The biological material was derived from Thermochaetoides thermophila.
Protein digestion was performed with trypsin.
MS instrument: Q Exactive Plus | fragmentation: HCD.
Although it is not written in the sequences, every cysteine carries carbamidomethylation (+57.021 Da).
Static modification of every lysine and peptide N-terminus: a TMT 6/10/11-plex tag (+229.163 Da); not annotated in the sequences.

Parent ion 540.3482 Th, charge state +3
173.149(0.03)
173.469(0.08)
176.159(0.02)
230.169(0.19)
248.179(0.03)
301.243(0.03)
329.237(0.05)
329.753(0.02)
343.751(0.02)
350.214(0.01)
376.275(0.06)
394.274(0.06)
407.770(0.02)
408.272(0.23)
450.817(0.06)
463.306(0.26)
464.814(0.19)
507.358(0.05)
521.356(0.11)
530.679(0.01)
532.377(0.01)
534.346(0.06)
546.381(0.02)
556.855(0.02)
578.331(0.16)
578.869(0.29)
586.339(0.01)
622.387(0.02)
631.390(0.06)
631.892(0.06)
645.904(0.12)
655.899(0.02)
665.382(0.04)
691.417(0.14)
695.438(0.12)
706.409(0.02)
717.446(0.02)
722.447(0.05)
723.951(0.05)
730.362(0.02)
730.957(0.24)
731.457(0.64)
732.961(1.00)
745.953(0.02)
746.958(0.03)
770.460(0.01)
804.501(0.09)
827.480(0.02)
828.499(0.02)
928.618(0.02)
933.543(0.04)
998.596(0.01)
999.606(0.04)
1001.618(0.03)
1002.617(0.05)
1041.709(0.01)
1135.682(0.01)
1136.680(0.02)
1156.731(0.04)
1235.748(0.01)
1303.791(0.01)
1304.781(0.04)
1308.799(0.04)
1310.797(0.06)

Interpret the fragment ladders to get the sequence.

The neutral mass of the precursor (m/z 540.3482, 3+) is 1618.023 Da.

y series, C-terminal residue first, counted from water plus a proton (19.018):
y1 376.275: +357.257 = K(+229.16)
y2 463.306: +87.031 = S
y3 578.331: +115.025 = D
y4 691.417: +113.086 = L/I
y5 804.501: +113.084 = L/I
y6 933.543: +129.042 = E
How far from the last y ion to MH+? 685.49 = a gap, perhaps K(+229.16) + V, after taking off the terminal +229.16

b fragments, read from the N-terminus, starting with one proton (1.007):
b1 329.237: +328.230 = V with the terminal +229.16
b? 928.618: +599.381 = residues not identified by this step
b? 1041.709: +113.091 = L/I
b? 1156.731: +115.022 = D
From: last b ion; to: whole peptide (MH+ - H2O); difference: 444.29 = a gap, perhaps K(+229.16) + S

Between the cleavages of b 329.237 and y 933.543, by the precursor mass: 357.26 = K(+229.16)

Peptide match VKELIDSK; calc. mass 1618.027 Da. The steps do not tell L from I, so the letters chosen there are not shown by the ladders.

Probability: 99%
Assigned peaks:
mz,ion
376.28,y1 +K
463.31,y2 +S
578.33,y3 +D
691.42,y4 +I
804.50,y5 +L
933.54,y6 +E
645.90,y7²⁺ +K
329.24,b1 +V
343.75,b2²⁺ +K
408.27,b3²⁺ +E
928.62,b4 +L
464.81,b4²⁺
1041.71,b5 +I
521.36,b5²⁺
1156.73,b6 +D
578.87,b6²⁺
622.39,b7²⁺ +S
301.24,a1
534.35,precursor-H2O³⁺
230.17,tag ion